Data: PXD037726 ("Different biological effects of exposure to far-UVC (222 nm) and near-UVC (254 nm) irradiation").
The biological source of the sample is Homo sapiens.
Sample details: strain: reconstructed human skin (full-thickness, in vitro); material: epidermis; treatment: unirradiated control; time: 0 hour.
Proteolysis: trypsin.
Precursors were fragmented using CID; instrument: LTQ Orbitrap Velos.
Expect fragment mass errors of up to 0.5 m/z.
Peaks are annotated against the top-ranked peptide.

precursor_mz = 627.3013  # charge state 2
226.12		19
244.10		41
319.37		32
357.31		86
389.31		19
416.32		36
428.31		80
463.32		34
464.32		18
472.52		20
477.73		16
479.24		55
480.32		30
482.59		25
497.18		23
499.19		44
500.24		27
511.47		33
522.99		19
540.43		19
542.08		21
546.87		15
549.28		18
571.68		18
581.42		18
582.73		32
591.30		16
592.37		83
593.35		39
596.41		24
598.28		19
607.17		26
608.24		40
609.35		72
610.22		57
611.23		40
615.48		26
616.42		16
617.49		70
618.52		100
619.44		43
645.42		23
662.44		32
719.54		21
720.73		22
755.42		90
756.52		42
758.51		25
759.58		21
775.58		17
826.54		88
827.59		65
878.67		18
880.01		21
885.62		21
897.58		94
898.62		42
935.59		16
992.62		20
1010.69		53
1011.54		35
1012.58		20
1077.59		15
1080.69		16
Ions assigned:
y3: 319.37
y4: 479.24
y5: 592.37
y6: 755.42
y7: 826.54
y8: 897.58
y9: 1010.69
b2: 244.10
b3: 357.31
b4: 428.31
b5: 499.19
b6: 662.44
b7: 775.58
b8: 935.59
b9: 992.62
b2-H2O: 226.12
b6-NH3: 645.42
b7-NH3: 758.51
prec-H2O²⁺: 618.52
y5 M+1: 593.35
y6 M+1: 756.52
y8 M+1: 898.62
y9 M+1: 1011.54
Rank 1: NELAAYLC[+57.0215]GSR (confidence 99%)
Modifications: carbamidomethylation on C8
Formula: C52H84N16O18S
Theoretical neutral mass: 1252.5870 Da
Precursor mass error: +0.8 ppm
Explained intensity: 51%
Cleavages seen: 8 of 10
Protein: Uncharacterized protein C6orf132 (C6orf132, Q5T0Z8)
Protein positions: 472-482
Measured neutral mass: 1252.588 Da
Order taken from the database: N1-E2, S10-R11